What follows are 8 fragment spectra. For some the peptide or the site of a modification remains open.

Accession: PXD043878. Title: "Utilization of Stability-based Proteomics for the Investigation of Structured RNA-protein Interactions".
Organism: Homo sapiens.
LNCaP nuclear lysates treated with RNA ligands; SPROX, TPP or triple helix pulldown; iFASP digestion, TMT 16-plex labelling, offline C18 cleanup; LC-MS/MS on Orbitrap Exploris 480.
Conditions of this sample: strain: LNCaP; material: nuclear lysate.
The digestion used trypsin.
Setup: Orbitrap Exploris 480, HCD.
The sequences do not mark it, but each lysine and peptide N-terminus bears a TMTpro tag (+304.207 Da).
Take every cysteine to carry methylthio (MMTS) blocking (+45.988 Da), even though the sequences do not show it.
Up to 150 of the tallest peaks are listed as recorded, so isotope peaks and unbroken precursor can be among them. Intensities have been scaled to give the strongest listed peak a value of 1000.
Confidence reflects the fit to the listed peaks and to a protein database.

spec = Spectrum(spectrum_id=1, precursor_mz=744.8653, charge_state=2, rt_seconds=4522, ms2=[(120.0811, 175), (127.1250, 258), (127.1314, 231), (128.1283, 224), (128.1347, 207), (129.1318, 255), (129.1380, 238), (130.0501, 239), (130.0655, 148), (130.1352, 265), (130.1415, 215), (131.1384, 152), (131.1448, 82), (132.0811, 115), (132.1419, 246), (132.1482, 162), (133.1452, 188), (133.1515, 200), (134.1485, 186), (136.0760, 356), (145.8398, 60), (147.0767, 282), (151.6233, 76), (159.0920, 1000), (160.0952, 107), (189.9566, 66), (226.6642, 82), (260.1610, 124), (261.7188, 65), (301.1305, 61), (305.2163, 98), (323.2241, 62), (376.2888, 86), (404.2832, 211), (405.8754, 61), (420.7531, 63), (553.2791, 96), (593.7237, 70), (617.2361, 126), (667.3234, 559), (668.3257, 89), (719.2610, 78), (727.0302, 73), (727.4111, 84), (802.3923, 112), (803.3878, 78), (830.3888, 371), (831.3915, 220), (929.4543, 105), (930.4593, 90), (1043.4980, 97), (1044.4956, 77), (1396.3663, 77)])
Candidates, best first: {"VCNYVNWIQ": "99%"}
Matched intensity: 80%; Backbone bonds with an ion: 8 of 8; Stretches of unproven order: none
Peak labels:
* 159.09 = imm. W
* 667.32 = b3
* 830.39 = b4
* 136.08 = imm. Y
* 147.08 = y1
* 130.14 = tag reporter
* 127.13 = tag reporter
* 129.13 = tag reporter
* 132.14 = tag reporter
* 129.14 = tag reporter
* 127.13 = tag reporter
* 128.13 = tag reporter
* 831.39 = b4 isotope
* 130.14 = tag reporter
* 404.28 = b1
* 128.13 = tag reporter
* 133.15 = tag reporter
* 133.15 = tag reporter
* 134.15 = tag reporter
* 132.15 = tag reporter
* 131.14 = tag reporter
* 260.16 = y2
* 802.39 = a4
* 160.10 = imm. W isotope
* 929.45 = b5
* 305.22 = whole tag
* 1043.50 = b6
* 553.28 = b2
* 930.46 = b5 isotope
* 668.33 = b3 isotope
* 376.29 = a1
* 131.14 = tag reporter
* 1044.50 = b6 isotope
* 301.13 = internal-NW

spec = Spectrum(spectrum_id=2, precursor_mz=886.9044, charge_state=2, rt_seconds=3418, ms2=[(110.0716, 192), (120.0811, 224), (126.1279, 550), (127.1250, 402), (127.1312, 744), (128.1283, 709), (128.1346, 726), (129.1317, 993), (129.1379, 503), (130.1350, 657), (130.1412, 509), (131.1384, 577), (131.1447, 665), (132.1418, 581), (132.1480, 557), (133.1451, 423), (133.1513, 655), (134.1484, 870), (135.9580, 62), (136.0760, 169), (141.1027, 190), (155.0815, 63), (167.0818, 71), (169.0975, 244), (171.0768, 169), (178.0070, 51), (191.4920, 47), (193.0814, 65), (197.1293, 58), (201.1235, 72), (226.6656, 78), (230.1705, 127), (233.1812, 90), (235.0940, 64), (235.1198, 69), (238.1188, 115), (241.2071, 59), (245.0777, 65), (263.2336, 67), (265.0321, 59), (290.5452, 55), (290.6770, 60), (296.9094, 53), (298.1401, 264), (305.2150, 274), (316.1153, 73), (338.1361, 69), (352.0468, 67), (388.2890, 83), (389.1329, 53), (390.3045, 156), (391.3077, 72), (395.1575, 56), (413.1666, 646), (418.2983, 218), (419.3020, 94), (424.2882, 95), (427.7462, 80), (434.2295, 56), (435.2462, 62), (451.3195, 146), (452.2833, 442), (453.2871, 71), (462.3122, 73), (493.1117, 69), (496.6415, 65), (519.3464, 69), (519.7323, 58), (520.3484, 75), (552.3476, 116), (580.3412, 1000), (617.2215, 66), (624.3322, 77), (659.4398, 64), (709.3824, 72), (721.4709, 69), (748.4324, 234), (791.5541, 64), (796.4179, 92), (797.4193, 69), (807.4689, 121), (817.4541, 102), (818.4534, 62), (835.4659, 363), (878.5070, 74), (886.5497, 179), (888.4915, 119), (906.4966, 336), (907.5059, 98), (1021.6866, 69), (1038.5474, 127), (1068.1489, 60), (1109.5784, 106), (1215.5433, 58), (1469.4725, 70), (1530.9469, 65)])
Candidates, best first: {"FQPASAPAEDCISS": "75%"}
Peak labels:
* 580.34 = b2
* 129.13 = tag reporter
* 134.15 = tag reporter
* 127.13 = tag reporter
* 128.13 = tag reporter
* 128.13 = tag reporter
* 131.14 = tag reporter
* 130.14 = tag reporter
* 133.15 = tag reporter
* 413.17 = internal-PAED
* 132.14 = tag reporter
* 131.14 = tag reporter
* 132.15 = tag reporter
* 126.13 = tag reporter
* 130.14 = tag reporter
* 129.14 = tag reporter
* 452.28 = b1
* 133.15 = tag reporter
* 127.13 = tag reporter
* 835.47 = b5
* 906.50 = b6
* 305.22 = whole tag
* 298.14 = internal-PAE
* 748.43 = b4
* 120.08 = imm. F
* 807.47 = a5
* 552.35 = a2
* 817.45 = b5-H2O
* 907.51 = b6 isotope
* 424.29 = a1
* 878.51 = a6
* 316.12 = internal-AED
* 453.29 = b1 isotope
* 193.08 = y2
* 818.45 = b5-H2O isotope

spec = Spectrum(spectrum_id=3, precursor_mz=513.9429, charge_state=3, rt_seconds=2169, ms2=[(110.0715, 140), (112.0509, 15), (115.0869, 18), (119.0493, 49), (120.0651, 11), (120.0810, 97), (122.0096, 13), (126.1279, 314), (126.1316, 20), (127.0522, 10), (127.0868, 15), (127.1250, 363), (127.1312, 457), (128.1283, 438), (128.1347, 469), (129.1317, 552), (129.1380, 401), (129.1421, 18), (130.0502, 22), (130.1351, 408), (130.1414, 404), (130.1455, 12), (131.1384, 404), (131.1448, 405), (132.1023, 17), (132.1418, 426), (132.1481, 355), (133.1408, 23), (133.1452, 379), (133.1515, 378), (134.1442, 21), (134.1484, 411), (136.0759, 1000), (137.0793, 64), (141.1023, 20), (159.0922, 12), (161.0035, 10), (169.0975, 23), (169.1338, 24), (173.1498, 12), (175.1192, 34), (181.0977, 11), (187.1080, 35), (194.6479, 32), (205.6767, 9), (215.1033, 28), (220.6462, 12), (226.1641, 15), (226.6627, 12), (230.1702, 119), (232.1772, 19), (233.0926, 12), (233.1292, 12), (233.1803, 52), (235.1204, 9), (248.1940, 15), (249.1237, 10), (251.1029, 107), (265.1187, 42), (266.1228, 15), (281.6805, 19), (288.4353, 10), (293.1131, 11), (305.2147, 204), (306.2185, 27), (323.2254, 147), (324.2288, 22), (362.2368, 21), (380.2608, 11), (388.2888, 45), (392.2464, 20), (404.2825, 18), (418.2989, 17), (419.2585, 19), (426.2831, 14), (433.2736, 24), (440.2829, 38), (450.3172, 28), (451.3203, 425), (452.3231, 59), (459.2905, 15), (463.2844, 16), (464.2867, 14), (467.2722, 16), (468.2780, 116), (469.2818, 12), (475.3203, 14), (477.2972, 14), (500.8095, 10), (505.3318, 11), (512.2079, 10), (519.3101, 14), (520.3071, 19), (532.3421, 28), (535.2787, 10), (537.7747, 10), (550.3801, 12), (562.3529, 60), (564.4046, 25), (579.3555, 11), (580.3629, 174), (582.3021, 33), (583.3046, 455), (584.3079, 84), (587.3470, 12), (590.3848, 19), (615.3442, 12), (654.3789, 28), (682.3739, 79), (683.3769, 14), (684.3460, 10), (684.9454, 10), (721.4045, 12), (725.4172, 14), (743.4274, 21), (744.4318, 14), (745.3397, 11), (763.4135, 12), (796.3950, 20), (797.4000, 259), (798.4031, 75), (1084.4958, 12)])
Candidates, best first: {"YDVDYEK": "99%"}
Matched intensity: 85%; Backbone bonds with an ion: 6 of 6; Stretches of unproven order: none
Peak labels:
* 136.08 = imm. Y
* 129.13 = tag reporter
* 128.13 = tag reporter
* 127.13 = tag reporter
* 583.30 = b2
* 128.13 = tag reporter
* 132.14 = tag reporter
* 451.32 = y1
* 134.15 = tag reporter
* 130.14 = tag reporter
* 131.14 = tag reporter
* 131.14 = tag reporter
* 130.14 = tag reporter
* 129.14 = tag reporter
* 133.15 = tag reporter
* 133.15 = tag reporter
* 127.13 = tag reporter
* 132.15 = tag reporter
* 126.13 = tag reporter
* 797.40 = b4
* 305.21 = whole tag
* 580.36 = y2
* 468.28 = b1
* 584.31 = b2 isotope
* 682.37 = b3
* 798.40 = b4 isotope
* 137.08 = imm. Y isotope
* 562.35 = y2-H2O
* 452.32 = y1 isotope
* 265.12 = internal-YE-CO
* 440.28 = a1
* 187.11 = internal-DV-CO
* 654.38 = a3
* 215.10 = internal-DV
* 306.22 = whole tag isotope
* 133.14 = tag reporter
* 134.14 = tag reporter
* 743.43 = y3
* 126.13 = tag reporter
* 281.68 = y2-H2O^2+
* 129.14 = tag reporter
* 266.12 = internal-YE-CO isotope
* 226.16 = y1^2+
* 744.43 = y3 isotope
* 683.38 = b3 isotope
* 725.42 = y3-H2O
* 469.28 = b1 isotope
* 130.15 = tag reporter
* 293.11 = internal-YE

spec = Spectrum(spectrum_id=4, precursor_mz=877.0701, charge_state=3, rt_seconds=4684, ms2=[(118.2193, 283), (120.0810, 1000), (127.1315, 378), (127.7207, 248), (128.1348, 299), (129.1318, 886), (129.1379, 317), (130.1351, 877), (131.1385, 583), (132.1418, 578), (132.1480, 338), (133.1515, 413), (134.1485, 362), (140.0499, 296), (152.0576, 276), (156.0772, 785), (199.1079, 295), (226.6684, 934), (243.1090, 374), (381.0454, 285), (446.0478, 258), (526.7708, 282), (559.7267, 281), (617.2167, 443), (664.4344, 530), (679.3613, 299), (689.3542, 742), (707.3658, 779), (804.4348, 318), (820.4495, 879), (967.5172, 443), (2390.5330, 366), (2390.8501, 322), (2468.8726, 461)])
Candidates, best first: {"NSNSLFTLDELIDQDDCISH": "90%"}
Matched intensity: 62%; Backbone bonds with an ion: 5 of 19; Stretches of unproven order: N1-S4, T7-I18
Peak labels:
* 120.08 = imm. F
* 129.13 = tag reporter
* 820.45 = b5
* 130.14 = tag reporter
* 156.08 = y1
* 707.37 = b4
* 689.35 = b4-H2O
* 131.14 = tag reporter
* 132.14 = tag reporter
* 967.52 = b6
* 133.15 = tag reporter
* 127.13 = tag reporter
* 243.11 = y2
* 134.15 = tag reporter
* 132.15 = tag reporter
* 129.14 = tag reporter
* 128.13 = tag reporter

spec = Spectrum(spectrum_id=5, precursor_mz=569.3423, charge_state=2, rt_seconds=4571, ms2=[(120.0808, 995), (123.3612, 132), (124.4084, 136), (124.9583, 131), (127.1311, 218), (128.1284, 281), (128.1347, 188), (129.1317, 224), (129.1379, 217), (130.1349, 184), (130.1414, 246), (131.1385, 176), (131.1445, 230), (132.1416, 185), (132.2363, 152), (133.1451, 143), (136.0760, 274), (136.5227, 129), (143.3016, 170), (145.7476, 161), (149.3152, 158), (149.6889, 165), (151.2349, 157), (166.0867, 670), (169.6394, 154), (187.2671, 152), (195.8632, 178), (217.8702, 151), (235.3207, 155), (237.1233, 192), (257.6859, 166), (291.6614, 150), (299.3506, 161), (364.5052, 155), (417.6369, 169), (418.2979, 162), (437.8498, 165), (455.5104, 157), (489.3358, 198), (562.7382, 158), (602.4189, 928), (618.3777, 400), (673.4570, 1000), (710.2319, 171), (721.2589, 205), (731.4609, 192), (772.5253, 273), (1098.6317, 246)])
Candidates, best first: {"LLAAVEAF": "98%"}
Matched intensity: 55%; Backbone bonds with an ion: 6 of 7; Stretches of unproven order: L2-A3
Peak labels:
* 673.46 = b4
* 120.08 = imm. F
* 602.42 = b3
* 166.09 = y1
* 128.13 = tag reporter
* 772.53 = b5
* 130.14 = tag reporter
* 131.14 = tag reporter
* 129.13 = tag reporter
* 127.13 = tag reporter
* 129.14 = tag reporter
* 237.12 = y2
* 128.13 = tag reporter
* 132.14 = tag reporter
* 130.13 = tag reporter
* 131.14 = tag reporter
* 418.30 = b1
* 133.15 = tag reporter

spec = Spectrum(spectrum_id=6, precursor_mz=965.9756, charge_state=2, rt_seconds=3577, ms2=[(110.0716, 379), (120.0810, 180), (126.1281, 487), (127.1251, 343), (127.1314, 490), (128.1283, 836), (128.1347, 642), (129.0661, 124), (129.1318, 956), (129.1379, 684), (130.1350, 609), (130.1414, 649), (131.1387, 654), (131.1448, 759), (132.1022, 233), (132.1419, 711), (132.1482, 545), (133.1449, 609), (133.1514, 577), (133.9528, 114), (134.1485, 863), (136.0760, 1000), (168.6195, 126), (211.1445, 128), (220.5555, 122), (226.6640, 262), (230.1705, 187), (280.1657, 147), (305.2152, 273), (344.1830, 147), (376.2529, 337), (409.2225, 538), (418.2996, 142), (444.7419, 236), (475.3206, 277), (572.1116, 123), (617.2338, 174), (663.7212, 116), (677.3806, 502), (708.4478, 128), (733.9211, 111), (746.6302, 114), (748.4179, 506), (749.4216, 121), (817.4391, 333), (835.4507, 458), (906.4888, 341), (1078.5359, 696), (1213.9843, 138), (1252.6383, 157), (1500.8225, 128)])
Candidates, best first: {"AVSDASAGDYGSAIETL": "90%"}
Matched intensity: 80%; Backbone bonds with an ion: 7 of 16; Stretches of unproven order: S3-D4, G8-D9, Y10-L17
Peak labels:
* 136.08 = imm. Y
* 129.13 = tag reporter
* 134.15 = tag reporter
* 128.13 = tag reporter
* 131.14 = tag reporter
* 132.14 = tag reporter
* 1078.54 = b9
* 129.14 = tag reporter
* 131.14 = tag reporter
* 130.14 = tag reporter
* 128.13 = tag reporter
* 130.14 = tag reporter
* 133.14 = tag reporter
* 133.15 = tag reporter
* 132.15 = tag reporter
* 748.42 = b5
* 677.38 = b4
* 127.13 = tag reporter
* 126.13 = tag reporter
* 835.45 = b6
* 127.13 = tag reporter
* 906.49 = b7
* 376.25 = b1
* 817.44 = b6-H2O
* 475.32 = b2
* 305.22 = whole tag
* 344.18 = y3-H2O
* 129.07 = internal-AG
* 749.42 = b5 isotope

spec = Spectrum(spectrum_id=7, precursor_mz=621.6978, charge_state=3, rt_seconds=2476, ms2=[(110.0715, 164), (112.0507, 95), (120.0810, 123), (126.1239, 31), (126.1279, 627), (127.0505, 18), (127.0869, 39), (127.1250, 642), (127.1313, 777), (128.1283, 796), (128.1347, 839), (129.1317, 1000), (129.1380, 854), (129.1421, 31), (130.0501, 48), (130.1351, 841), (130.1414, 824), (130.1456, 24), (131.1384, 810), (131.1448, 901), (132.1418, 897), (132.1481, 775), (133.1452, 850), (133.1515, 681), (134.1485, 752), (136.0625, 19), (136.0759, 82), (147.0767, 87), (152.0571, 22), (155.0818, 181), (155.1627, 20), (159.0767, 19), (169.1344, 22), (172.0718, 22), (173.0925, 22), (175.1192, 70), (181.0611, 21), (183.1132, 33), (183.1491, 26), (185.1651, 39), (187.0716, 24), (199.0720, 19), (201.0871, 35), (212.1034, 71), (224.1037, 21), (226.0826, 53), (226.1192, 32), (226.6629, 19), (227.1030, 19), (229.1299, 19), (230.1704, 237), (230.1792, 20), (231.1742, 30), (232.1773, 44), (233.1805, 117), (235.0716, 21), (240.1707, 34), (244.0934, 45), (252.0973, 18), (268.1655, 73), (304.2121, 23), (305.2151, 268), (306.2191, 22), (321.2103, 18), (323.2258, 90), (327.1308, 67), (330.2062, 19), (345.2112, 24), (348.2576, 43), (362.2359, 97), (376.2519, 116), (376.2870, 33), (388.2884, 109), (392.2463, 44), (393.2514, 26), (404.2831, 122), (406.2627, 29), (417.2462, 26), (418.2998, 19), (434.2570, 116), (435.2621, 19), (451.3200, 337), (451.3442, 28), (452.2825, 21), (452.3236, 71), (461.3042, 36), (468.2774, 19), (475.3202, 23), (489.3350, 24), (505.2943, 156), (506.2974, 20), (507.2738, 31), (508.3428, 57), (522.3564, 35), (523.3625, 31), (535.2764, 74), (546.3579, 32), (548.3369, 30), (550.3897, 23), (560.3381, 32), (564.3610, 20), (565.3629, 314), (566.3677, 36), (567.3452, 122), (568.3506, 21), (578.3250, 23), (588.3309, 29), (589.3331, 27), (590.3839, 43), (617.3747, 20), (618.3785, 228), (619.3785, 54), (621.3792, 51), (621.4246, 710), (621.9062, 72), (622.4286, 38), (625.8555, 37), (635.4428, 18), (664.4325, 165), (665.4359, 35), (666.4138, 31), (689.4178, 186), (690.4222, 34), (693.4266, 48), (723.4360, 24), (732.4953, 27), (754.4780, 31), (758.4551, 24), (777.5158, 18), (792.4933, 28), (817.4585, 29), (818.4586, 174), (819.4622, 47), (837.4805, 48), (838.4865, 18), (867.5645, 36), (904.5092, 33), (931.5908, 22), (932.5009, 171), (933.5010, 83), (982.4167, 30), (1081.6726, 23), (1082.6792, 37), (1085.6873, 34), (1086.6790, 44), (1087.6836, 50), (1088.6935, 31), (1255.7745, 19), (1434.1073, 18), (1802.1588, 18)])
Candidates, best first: {"EALAENPGLVNK": "99%"}
Matched intensity: 75%; Backbone bonds with an ion: 10 of 11; Stretches of unproven order: P7-G8
Peak labels:
* 129.13 = tag reporter
* 131.14 = tag reporter
* 132.14 = tag reporter
* 129.14 = tag reporter
* 133.15 = tag reporter
* 130.14 = tag reporter
* 128.13 = tag reporter
* 130.14 = tag reporter
* 131.14 = tag reporter
* 128.13 = tag reporter
* 127.13 = tag reporter
* 132.15 = tag reporter
* 134.15 = tag reporter
* 133.15 = tag reporter
* 127.13 = tag reporter
* 126.13 = tag reporter
* 451.32 = y1
* 565.36 = y2
* 305.22 = whole tag
* 618.38 = b3
* 689.42 = b4
* 818.46 = b5
* 932.50 = b6
* 664.43 = y3
* 505.29 = b2
* 434.26 = b1
* 933.50 = b6 isotope
* 268.17 = internal-PGL
* 452.32 = y1 isotope
* 619.38 = b3 isotope
* 819.46 = b5 isotope
* 590.38 = a3
* 566.37 = y2 isotope
* 665.44 = y3 isotope
* 690.42 = b4 isotope
* 904.51 = a6
* 129.14 = tag reporter
* 126.12 = tag reporter
* 548.34 = y2-NH3
* 406.26 = a1
* 130.15 = tag reporter
* 931.59 = y6
* 306.22 = whole tag isotope
* 506.30 = b2 isotope
* 435.26 = b1 isotope
* 777.52 = y4

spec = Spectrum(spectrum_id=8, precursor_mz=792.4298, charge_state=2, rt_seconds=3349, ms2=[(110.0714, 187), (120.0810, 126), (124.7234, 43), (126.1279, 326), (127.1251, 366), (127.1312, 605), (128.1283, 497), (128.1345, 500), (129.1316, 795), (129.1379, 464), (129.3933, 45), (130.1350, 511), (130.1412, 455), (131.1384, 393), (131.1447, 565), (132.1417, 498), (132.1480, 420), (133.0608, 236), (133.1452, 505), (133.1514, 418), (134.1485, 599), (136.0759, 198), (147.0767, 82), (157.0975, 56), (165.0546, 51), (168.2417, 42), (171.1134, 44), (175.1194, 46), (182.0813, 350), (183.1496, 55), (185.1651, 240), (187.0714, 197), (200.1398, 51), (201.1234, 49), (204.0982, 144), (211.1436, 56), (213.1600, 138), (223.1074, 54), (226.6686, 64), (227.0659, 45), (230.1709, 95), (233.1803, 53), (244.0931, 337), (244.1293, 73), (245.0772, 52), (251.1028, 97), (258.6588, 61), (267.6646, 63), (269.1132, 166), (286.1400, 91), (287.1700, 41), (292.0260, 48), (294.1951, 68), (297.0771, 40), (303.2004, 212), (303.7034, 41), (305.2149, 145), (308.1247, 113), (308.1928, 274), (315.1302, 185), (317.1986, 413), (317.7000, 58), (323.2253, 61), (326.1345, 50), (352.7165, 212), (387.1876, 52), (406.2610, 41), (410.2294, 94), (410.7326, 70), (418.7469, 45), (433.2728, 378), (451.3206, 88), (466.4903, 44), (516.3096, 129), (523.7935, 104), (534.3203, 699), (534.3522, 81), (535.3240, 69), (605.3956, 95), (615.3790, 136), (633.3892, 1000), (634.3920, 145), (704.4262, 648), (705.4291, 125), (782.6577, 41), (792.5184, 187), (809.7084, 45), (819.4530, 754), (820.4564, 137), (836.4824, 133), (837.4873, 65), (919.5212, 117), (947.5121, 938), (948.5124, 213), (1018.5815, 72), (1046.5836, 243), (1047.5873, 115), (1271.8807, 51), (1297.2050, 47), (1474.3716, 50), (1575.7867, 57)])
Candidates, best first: {"QTVADQVLVGSY": "99%"}
Matched intensity: 79%; Backbone bonds with an ion: 10 of 11; Stretches of unproven order: L8-V9
Peak labels:
* 633.39 = b3
* 947.51 = b6
* 129.13 = tag reporter
* 819.45 = b5
* 534.32 = b2
* 704.43 = b4
* 127.13 = tag reporter
* 134.15 = tag reporter
* 131.14 = tag reporter
* 130.14 = tag reporter
* 133.15 = tag reporter
* 128.13 = tag reporter
* 132.14 = tag reporter
* 128.13 = tag reporter
* 129.14 = tag reporter
* 130.14 = tag reporter
* 132.15 = tag reporter
* 133.15 = tag reporter
* 131.14 = tag reporter
* 433.27 = b1
* 127.13 = tag reporter
* 182.08 = y1
* 244.09 = internal-DQ
* 126.13 = tag reporter
* 1046.58 = b7
* 185.17 = internal-VL-CO
* 948.51 = b6 isotope
* 136.08 = imm. Y
* 187.07 = internal-AD
* 315.13 = internal-ADQ
* 269.11 = y2
* 305.21 = whole tag
* 634.39 = b3 isotope
* 213.16 = internal-VL
* 820.46 = b5 isotope
* 615.38 = b3-H2O
* 516.31 = b2-H2O
* 705.43 = b4 isotope
* 919.52 = a6
* 1047.59 = b7 isotope
* 308.12 = y3-H2O
* 251.10 = y2-H2O
* 605.40 = a3
* 286.14 = internal-VAD
* 244.13 = internal-VGS
* 1018.58 = a7
* 535.32 = b2 isotope
* 157.10 = internal-VG
* 387.19 = internal-TVAD
* 326.13 = y3
* 201.12 = internal-TV
* 171.11 = internal-VA